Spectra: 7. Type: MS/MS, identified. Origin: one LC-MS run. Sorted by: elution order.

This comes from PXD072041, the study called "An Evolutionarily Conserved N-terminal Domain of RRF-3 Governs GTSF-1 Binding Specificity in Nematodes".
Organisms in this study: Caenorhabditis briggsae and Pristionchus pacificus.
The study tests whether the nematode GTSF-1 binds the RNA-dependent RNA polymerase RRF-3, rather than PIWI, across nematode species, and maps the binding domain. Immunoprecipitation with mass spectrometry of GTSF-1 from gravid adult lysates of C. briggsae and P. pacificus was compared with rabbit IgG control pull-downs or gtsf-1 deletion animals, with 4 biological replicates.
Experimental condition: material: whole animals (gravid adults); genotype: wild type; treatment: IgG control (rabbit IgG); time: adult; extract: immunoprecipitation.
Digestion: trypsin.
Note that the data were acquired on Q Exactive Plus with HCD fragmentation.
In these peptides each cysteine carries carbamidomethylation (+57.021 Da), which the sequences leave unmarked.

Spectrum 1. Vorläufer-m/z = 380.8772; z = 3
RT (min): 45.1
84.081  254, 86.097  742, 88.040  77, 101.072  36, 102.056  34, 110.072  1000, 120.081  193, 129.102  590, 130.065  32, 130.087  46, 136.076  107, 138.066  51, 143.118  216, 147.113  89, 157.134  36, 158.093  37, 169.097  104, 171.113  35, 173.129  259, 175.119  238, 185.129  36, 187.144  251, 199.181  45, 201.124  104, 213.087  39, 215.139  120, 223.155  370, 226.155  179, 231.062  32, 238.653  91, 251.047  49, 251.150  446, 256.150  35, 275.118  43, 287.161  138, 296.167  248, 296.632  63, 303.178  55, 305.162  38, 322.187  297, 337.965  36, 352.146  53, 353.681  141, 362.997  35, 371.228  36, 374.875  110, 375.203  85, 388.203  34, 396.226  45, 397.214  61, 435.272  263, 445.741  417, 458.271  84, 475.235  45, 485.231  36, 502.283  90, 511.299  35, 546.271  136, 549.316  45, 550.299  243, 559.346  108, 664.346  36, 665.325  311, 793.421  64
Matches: {"HLPKDDLFR": 0.99}
Mods: none | Precursor error: +0.9 ppm | Intensity explained: 66% | Protein: Citrate synthase (WBGene00092000, A0A454XLK2)
Peak assignments:
84.081  254 imm K-NH3, 86.097  742 imm L/I, 88.040  77 imm D, 101.072  36 unknown, 102.056  34 unknown, 110.072  1000 imm H, 120.081  193 imm F, 129.102  590 unknown, 130.065  32 unknown, 130.087  46 unknown, 136.076  107 unknown, 138.066  51 unknown, 143.118  216 unknown, 147.113  89 unknown, 157.134  36 unknown, 158.093  37 y1-NH3, 169.097  104 unknown, 171.113  35 unknown, 173.129  259 unknown, 175.119  238 y1, 185.129  36 unknown, 187.144  251 unknown, 199.181  45 unknown, 201.124  104 unknown, 213.087  39 unknown, 215.139  120 unknown, 223.155  370 a2, 226.155  179 internal PK, 231.062  32 internal DD, 238.653  91 b4++, 251.047  49 unknown, 251.150  446 b2, 256.150  35 unknown, 275.118  43 unknown, 287.161  138 b5-H2O++, 296.167  248 b5++, 296.632  63 unknown, 303.178  55 unknown, 305.162  38 y2-NH3, 322.187  297 y2, 337.965  36 unknown, 352.146  53 unknown, 353.681  141 b6++, 362.997  35 unknown, 371.228  36 unknown, 374.875  110 precursor-H2O+++, 375.203  85 precursor-NH3+++, 388.203  34 unknown, 396.226  45 unknown, 397.214  61 y6++, 435.272  263 y3, 445.741  417 y7++, 458.271  84 unknown, 475.235  45 unknown, 485.231  36 unknown, 502.283  90 y8++, 511.299  35 unknown, 546.271  136 unknown, 549.316  45 unknown, 550.299  243 y4, 559.346  108 unknown, 664.346  36 unknown, 665.325  311 y5, 793.421  64 y6

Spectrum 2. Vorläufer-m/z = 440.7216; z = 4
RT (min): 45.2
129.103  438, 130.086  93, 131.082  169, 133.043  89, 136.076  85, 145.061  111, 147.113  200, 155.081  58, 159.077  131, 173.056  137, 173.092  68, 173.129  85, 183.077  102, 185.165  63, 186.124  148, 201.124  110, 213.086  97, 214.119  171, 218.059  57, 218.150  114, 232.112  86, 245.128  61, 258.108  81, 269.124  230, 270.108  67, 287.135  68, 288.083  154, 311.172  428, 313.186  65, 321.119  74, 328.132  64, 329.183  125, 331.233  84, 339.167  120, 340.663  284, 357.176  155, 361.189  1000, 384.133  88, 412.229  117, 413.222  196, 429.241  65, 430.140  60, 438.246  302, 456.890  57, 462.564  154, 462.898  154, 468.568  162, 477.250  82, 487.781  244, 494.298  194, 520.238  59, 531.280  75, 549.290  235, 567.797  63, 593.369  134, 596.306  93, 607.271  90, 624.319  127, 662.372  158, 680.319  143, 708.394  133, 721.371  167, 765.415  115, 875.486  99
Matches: {"EAGVPDGCVNVIHGAHK": 0.98}
Mods: only the fixed ones | Precursor error: +5.8 ppm | Intensity explained: 34% | Protein: Probable methylmalonate-semialdehyde/malonate-semialdehyde dehydrogenase [acylating], mitochondrial (WBGene00108100, A0A2A6CZ33)
Peak assignments:
129.103  438 y1-H2O, 130.086  93 y1-NH3, 131.082  169 unknown, 133.043  89 imm C(cam), 136.076  85 unknown, 145.061  111 unknown, 147.113  200 y1, 155.081  58 unknown, 159.077  131 unknown, 173.056  137 unknown, 173.092  68 a2, 173.129  85 unknown, 183.077  102 b2-H2O, 185.165  63 unknown, 186.124  148 unknown, 201.124  110 unknown, 213.086  97 unknown, 214.119  171 unknown, 218.059  57 unknown, 218.150  114 unknown, 232.112  86 unknown, 245.128  61 unknown, 258.108  81 b3, 269.124  230 unknown, 270.108  67 internal PDG, 287.135  68 unknown, 288.083  154 unknown, 311.172  428 unknown, 313.186  65 internal VNV, 321.119  74 unknown, 328.132  64 unknown, 329.183  125 a4, 331.233  84 unknown, 339.167  120 b4-H2O, 340.663  284 unknown, 357.176  155 b4, 361.189  1000 unknown, 384.133  88 unknown, 412.229  117 y4, 413.222  196 unknown, 429.241  65 unknown, 430.140  60 internal PDGC, 438.246  302 y8++, 456.890  57 unknown, 462.564  154 unknown, 462.898  154 unknown, 468.568  162 y13+++, 477.250  82 unknown, 487.781  244 y9++, 494.298  194 unknown, 520.238  59 unknown, 531.280  75 unknown, 549.290  235 y5, 567.797  63 y10++, 593.369  134 unknown, 596.306  93 y11++, 607.271  90 unknown, 624.319  127 unknown, 662.372  158 y6, 680.319  143 unknown, 708.394  133 unknown, 721.371  167 unknown, 765.415  115 unknown, 875.486  99 y8

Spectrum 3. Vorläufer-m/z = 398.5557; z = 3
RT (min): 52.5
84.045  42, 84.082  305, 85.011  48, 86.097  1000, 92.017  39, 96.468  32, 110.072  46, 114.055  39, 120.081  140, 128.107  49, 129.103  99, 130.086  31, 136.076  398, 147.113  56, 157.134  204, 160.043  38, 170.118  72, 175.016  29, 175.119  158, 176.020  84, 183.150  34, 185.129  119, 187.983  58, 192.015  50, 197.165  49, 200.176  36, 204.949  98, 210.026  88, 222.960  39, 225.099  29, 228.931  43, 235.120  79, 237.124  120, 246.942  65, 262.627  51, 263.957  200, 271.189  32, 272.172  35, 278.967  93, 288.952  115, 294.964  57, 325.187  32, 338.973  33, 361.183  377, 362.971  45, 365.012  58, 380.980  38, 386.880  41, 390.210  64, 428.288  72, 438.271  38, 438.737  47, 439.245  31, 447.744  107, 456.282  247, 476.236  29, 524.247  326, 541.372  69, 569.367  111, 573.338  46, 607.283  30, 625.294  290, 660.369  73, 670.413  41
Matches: {"KVDLITYGER": 0.99}
Mods: none | Precursor error: +0.1 ppm | Intensity explained: 55% | Protein: Helicase (WBGene00104976, A0A2A6BB78)
Peak assignments:
84.045  42 imm E-H2O, 84.082  305 imm K-NH3, 85.011  48 unknown, 86.097  1000 imm L/I, 92.017  39 unknown, 96.468  32 unknown, 110.072  46 unknown, 114.055  39 unknown, 120.081  140 unknown, 128.107  49 unknown, 129.103  99 unknown, 130.086  31 unknown, 136.076  398 imm Y, 147.113  56 unknown, 157.134  204 unknown, 160.043  38 unknown, 170.118  72 unknown, 175.016  29 unknown, 175.119  158 y1, 176.020  84 unknown, 183.150  34 unknown, 185.129  119 unknown, 187.983  58 unknown, 192.015  50 unknown, 197.165  49 unknown, 200.176  36 a2, 204.949  98 unknown, 210.026  88 unknown, 222.960  39 unknown, 225.099  29 unknown, 228.931  43 unknown, 235.120  79 unknown, 237.124  120 unknown, 246.942  65 unknown, 262.627  51 y4++, 263.957  200 unknown, 271.189  32 unknown, 272.172  35 unknown, 278.967  93 unknown, 288.952  115 unknown, 294.964  57 unknown, 325.187  32 b3-H2O, 338.973  33 unknown, 361.183  377 y3, 362.971  45 unknown, 365.012  58 unknown, 380.980  38 unknown, 386.880  41 unknown, 390.210  64 unknown, 428.288  72 a4, 438.271  38 b4-H2O, 438.737  47 unknown, 439.245  31 unknown, 447.744  107 unknown, 456.282  247 b4, 476.236  29 unknown, 524.247  326 y4, 541.372  69 a5, 569.367  111 b5, 573.338  46 unknown, 607.283  30 y5-H2O, 625.294  290 y5, 660.369  73 unknown, 670.413  41 b6

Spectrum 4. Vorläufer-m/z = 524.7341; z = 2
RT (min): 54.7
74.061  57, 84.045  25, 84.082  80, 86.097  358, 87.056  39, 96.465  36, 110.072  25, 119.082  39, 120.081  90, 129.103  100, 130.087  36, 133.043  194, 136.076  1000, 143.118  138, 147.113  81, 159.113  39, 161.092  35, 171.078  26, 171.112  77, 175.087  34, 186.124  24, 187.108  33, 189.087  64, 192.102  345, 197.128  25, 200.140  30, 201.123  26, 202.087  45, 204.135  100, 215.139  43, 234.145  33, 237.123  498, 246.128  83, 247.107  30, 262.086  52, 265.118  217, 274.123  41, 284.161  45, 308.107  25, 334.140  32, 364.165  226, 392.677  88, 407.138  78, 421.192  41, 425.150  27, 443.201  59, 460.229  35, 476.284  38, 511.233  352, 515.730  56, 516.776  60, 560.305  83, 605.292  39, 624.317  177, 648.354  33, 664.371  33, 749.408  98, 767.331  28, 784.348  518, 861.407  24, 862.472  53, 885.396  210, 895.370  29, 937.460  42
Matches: {"YTCIFCGK": 0.99}
Mods: only the fixed ones | Precursor error: +1.8 ppm | Intensity explained: 73% | Protein: 60S ribosomal protein L37a (WBGene00304365, A0A8R1V7B1)
Peak assignments:
74.061  57 imm T, 84.045  25 unknown, 84.082  80 imm K-NH3, 86.097  358 imm L/I, 87.056  39 unknown, 96.465  36 unknown, 110.072  25 unknown, 119.082  39 unknown, 120.081  90 imm F, 129.103  100 y1-H2O, 130.087  36 y1-NH3, 133.043  194 imm C(cam), 136.076  1000 imm Y, 143.118  138 unknown, 147.113  81 y1, 159.113  39 unknown, 161.092  35 unknown, 171.078  26 unknown, 171.112  77 unknown, 175.087  34 unknown, 186.124  24 y2-H2O, 187.108  33 y2-NH3, 189.087  64 unknown, 192.102  345 unknown, 197.128  25 unknown, 200.140  30 unknown, 201.123  26 unknown, 202.087  45 unknown, 204.135  100 y2, 215.139  43 unknown, 234.145  33 unknown, 237.123  498 a2, 246.128  83 internal CI-CO, 247.107  30 b2-H2O, 262.086  52 internal TC, 265.118  217 b2, 274.123  41 internal CI, 284.161  45 unknown, 308.107  25 internal FC, 334.140  32 unknown, 364.165  226 y3, 392.677  88 y6++, 407.138  78 b3-H2O, 421.192  41 internal CIF, 425.150  27 b3, 443.201  59 y7++, 460.229  35 unknown, 476.284  38 unknown, 511.233  352 y4, 515.730  56 precursor-H2O++, 516.776  60 unknown, 560.305  83 unknown, 605.292  39 unknown, 624.317  177 y5, 648.354  33 unknown, 664.371  33 unknown, 749.408  98 unknown, 767.331  28 unknown, 784.348  518 y6, 861.407  24 unknown, 862.472  53 unknown, 885.396  210 y7, 895.370  29 unknown, 937.460  42 unknown

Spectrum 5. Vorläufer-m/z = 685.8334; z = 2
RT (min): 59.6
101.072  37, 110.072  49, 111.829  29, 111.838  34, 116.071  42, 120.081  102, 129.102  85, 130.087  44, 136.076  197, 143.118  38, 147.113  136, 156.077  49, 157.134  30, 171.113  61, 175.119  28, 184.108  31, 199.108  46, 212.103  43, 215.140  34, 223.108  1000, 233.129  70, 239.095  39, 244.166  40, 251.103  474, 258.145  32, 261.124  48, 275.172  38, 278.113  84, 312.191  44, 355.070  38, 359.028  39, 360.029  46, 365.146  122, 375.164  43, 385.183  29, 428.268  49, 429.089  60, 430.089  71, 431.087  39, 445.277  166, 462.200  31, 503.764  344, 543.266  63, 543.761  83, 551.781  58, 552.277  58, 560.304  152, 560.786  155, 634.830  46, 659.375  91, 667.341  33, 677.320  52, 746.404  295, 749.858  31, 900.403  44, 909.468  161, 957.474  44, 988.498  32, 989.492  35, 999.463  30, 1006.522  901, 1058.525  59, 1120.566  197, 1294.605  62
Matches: {"SYNPYSVDGLQK": 0.99}
Mods: none | Precursor error: +0.6 ppm | Intensity explained: 78%
Peak assignments:
101.072  37 imm Q, 110.072  49 unknown, 111.829  29 unknown, 111.838  34 unknown, 116.071  42 unknown, 120.081  102 unknown, 129.102  85 y1-H2O, 130.087  44 y1-NH3, 136.076  197 imm Y, 143.118  38 internal GL-CO, 147.113  136 y1, 156.077  49 unknown, 157.134  30 unknown, 171.113  61 internal GL, 175.119  28 unknown, 184.108  31 internal NP-CO, 199.108  46 unknown, 212.103  43 internal NP, 215.140  34 unknown, 223.108  1000 a2, 233.129  70 internal PY-CO, 239.095  39 unknown, 244.166  40 unknown, 251.103  474 b2, 258.145  32 y2-NH3, 261.124  48 internal PY, 275.172  38 y2, 278.113  84 internal YN, 312.191  44 unknown, 355.070  38 unknown, 359.028  39 unknown, 360.029  46 unknown, 365.146  122 b3, 375.164  43 internal YNP, 385.183  29 unknown, 428.268  49 unknown, 429.089  60 unknown, 430.089  71 unknown, 431.087  39 unknown, 445.277  166 y4, 462.200  31 b4, 503.764  344 y9++, 543.266  63 unknown, 543.761  83 unknown, 551.781  58 y10-H2O++, 552.277  58 y10-NH3++, 560.304  152 y5, 560.786  155 y10++, 634.830  46 unknown, 659.375  91 y6, 667.341  33 unknown, 677.320  52 precursor-NH3++, 746.404  295 y7, 749.858  31 unknown, 900.403  44 unknown, 909.468  161 y8, 957.474  44 unknown, 988.498  32 unknown, 989.492  35 y9-NH3, 999.463  30 unknown, 1006.522  901 y9, 1058.525  59 unknown, 1120.566  197 y10, 1294.605  62 unknown

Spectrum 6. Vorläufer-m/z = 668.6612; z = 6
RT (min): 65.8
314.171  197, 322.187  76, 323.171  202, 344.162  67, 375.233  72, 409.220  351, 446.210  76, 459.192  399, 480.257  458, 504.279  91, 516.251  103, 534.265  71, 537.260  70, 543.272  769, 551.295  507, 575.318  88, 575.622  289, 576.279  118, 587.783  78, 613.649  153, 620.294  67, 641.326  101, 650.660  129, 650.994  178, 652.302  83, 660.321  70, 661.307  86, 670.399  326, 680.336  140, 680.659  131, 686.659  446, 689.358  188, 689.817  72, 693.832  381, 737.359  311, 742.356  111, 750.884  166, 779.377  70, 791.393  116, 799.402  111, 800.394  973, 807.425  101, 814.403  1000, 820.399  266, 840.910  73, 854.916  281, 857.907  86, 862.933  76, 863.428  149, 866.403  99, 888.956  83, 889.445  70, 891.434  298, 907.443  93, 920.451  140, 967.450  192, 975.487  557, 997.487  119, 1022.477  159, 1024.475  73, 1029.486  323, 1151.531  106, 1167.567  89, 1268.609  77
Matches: {"IQFVERPEEHPHGAPPQPM(ox)VDPPHTTVTEGEAASFR": 0.90}
Mods: oxidation on M19 | Precursor error: +4.2 ppm | Intensity explained: 64% | Protein: Basement membrane-specific heparan sulfate proteoglycan core protein (WBGene00099475, A0A8R1YA67)
Peak assignments:
314.171  197 unknown, 322.187  76 y2, 323.171  202 internal PPQ, 344.162  67 internal PM(ox)V, 375.233  72 unknown, 409.220  351 y3, 446.210  76 unknown, 459.192  399 internal PM(ox)VD, 480.257  458 y4, 504.279  91 unknown, 516.251  103 unknown, 534.265  71 y5-NH3, 537.260  70 unknown, 543.272  769 b14+++, 551.295  507 y5, 575.318  88 unknown, 575.622  289 b15+++, 576.279  118 unknown, 587.783  78 unknown, 613.649  153 unknown, 620.294  67 unknown, 641.326  101 unknown, 650.660  129 b17+++, 650.994  178 b17+++ 13C, 652.302  83 unknown, 660.321  70 unknown, 661.307  86 unknown, 670.399  326 unknown, 680.336  140 y6, 680.659  131 unknown, 686.659  446 y19+++, 689.358  188 unknown, 689.817  72 unknown, 693.832  381 unknown, 737.359  311 y7, 742.356  111 unknown, 750.884  166 unknown, 779.377  70 unknown, 791.393  116 y15-H2O++, 799.402  111 unknown, 800.394  973 y15++, 807.425  101 unknown, 814.403  1000 b14++, 820.399  266 unknown, 840.910  73 unknown, 854.916  281 unknown, 857.907  86 y16++, 862.933  76 b15++, 863.428  149 b15++ 13C, 866.403  99 y8, 888.956  83 unknown, 889.445  70 unknown, 891.434  298 unknown, 907.443  93 y17++, 920.451  140 unknown, 967.450  192 y9, 975.487  557 b17++, 997.487  119 y19-CH4SO++, 1022.477  159 unknown, 1024.475  73 unknown, 1029.486  323 y19++, 1151.531  106 unknown, 1167.567  89 y11, 1268.609  77 y12

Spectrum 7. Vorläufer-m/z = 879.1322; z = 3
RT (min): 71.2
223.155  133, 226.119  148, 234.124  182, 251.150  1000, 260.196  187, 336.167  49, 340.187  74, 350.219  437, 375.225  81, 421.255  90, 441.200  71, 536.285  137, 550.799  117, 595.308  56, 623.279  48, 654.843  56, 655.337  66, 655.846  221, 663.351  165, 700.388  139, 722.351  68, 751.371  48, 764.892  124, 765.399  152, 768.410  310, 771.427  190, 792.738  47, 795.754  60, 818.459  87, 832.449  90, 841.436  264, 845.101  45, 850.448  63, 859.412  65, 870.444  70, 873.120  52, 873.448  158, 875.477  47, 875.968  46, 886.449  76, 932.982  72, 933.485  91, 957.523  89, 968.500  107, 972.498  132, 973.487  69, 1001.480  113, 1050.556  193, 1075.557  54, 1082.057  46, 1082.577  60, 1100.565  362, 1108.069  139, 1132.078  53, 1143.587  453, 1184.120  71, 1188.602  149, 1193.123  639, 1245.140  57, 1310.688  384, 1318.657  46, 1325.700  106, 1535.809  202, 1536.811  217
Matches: {"LHVADGEHLKPQPIVDDAPEVDLK": 0.99}
Mods: none | Precursor error: +3.6 ppm | Intensity explained: 73% | Protein: Small ribosomal subunit protein uS12 (WBGene00098434, A0A2A6CB07)
Peak assignments:
223.155  133 a2, 226.119  148 internal PQ, 234.124  182 unknown, 251.150  1000 b2, 260.196  187 y2, 336.167  49 unknown, 340.187  74 unknown, 350.219  437 b3, 375.225  81 y3, 421.255  90 b4, 441.200  71 internal PEVD, 536.285  137 b5, 550.799  117 b10++, 595.308  56 unknown, 623.279  48 unknown, 654.843  56 b12-NH3++, 655.337  66 unknown, 655.846  221 y12++, 663.351  165 b12++, 700.388  139 y6, 722.351  68 b7, 751.371  48 unknown, 764.892  124 unknown, 765.399  152 unknown, 768.410  310 unknown, 771.427  190 y7, 792.738  47 unknown, 795.754  60 y22+++, 818.459  87 unknown, 832.449  90 y15++, 841.436  264 y23+++, 845.101  45 unknown, 850.448  63 unknown, 859.412  65 b8, 870.444  70 unknown, 873.120  52 precursor-H2O+++, 873.448  158 precursor-NH3+++, 875.477  47 b16++, 875.968  46 unknown, 886.449  76 y8, 932.982  72 b17++, 933.485  91 b17++ 13C, 957.523  89 y17++, 968.500  107 b18++, 972.498  132 b9, 973.487  69 unknown, 1001.480  113 y9, 1050.556  193 y19++, 1075.557  54 unknown, 1082.057  46 unknown, 1082.577  60 b10-H2O, 1100.565  362 unknown, 1108.069  139 y20++, 1132.078  53 unknown, 1143.587  453 y21++, 1184.120  71 y22-H2O++, 1188.602  149 b22++, 1193.123  639 y22++, 1245.140  57 b23++, 1310.688  384 y12, 1318.657  46 unknown, 1325.700  106 b12, 1535.809  202 unknown, 1536.811  217 unknown